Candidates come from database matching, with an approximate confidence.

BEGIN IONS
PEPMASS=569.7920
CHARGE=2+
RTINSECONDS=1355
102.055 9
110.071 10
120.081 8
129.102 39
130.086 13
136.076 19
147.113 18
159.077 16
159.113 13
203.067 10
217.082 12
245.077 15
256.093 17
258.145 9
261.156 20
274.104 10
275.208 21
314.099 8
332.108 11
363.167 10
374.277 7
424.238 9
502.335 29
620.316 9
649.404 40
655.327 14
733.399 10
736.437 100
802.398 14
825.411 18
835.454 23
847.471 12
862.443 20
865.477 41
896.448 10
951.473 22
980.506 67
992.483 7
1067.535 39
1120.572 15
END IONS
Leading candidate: ASDESFGAVKK
Probability correct: 0.99
Also possible: nothing close
Chemical formula: C49H79N13O18 | Calculated mass: 1137.5666 Da | Mass error: +2.5 ppm | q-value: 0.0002 | Precursor neutral mass: 1137.569 Da | Order taken from the database: G7-A8
What each peak is: 147.113 (y1), 275.208 (y2), 374.277 (y3), 502.335 (y5), 649.404 (y6), 736.437 (y7), 865.477 (y8), 980.506 (y9), 1067.535 (y10), 159.077 (b2), 274.104 (b3), 129.102 (y1-H2O), 130.086 (y1-NH3), 847.471 (y8-H2O), 424.238 (y8-H2O²⁺), 256.093 (b3-H2O), 203.067 (SD internal), 217.082 (ES internal), 245.077 (DE internal), 314.099 (SDE-H2O internal), 332.108 (SDE internal), 363.167 (SFGA internal), 102.055 (E immonium), 120.081 (F immonium)

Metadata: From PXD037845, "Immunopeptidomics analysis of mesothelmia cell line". The origin of the sample is Homo sapiens. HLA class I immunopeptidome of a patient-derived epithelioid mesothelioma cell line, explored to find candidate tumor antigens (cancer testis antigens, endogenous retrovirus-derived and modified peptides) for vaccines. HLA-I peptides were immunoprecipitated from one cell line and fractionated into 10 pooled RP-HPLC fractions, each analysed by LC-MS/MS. The peptides under study were measured in the absence of a protease digestion step. The measurements were made on Orbitrap Fusion.